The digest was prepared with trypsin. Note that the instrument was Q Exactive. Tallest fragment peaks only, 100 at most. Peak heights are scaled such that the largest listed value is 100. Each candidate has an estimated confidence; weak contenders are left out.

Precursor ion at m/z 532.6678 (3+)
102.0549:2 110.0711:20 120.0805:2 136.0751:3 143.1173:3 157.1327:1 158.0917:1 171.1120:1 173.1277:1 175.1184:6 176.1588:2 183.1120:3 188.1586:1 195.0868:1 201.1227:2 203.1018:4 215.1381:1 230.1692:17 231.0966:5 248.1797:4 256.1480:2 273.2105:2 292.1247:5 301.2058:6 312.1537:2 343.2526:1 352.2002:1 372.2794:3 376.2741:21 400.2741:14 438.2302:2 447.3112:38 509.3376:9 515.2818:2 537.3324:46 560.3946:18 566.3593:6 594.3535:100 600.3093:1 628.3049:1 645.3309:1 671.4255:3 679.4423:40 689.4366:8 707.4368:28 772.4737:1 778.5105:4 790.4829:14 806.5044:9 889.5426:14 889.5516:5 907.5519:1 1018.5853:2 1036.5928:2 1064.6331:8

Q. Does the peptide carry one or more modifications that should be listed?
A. Yes, namely a TMT 6/10/11-plex tag on the N-terminus and a TMT 6/10/11-plex tag on K11.

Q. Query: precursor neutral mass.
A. Applying (m/z − 1.00728) × 3 yields 1594.982 Da.

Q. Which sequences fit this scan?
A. (tmt)-AVHGIVTEIAK(tmt)
Reliability: 99%

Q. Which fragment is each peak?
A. 594.3535 -> b4; 537.3324 -> b3; 679.4423 -> a5; 447.3112 -> y2; 707.4368 -> b5; 376.2741 -> y1; 110.0711 -> immonium H; 560.3946 -> y3; 230.1692 -> cleaved tag; 400.2741 -> b2; 790.4829 -> y5; 889.5426 -> b7-H2O; 806.5044 -> b6; 509.3376 -> a3; 689.4366 -> y4; 566.3593 -> a4; 301.2058 -> b1; 889.5516 -> y6; 231.0966 -> TE internal; 778.5105 -> a6; 203.1018 -> TE-CO internal; 143.1173 -> GI-CO internal; 372.2794 -> a2; 183.1120 -> VT-H2O internal; 671.4255 -> y4-H2O; 102.0549 -> immonium E; 1036.5928 -> b8; 201.1227 -> VT internal; 1018.5853 -> b8-H2O; 273.2105 -> a1; 907.5519 -> b7; 173.1277 -> VT-CO internal; 171.1120 -> GI internal; 195.0868 -> HG internal; 772.4737 -> y5-H2O

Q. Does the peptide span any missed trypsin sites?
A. Count: 0.

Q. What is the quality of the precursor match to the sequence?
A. +0.2 ppm, based on a calculated m/z of 532.6677.

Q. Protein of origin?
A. DNA-dependent protein kinase catalytic subunit (NEMVEDRAFT_v1g126386, A7SPT8), residues 1252 to 1262.

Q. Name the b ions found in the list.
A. b1, b2, b3, b4, b5, b6, b7 and b8.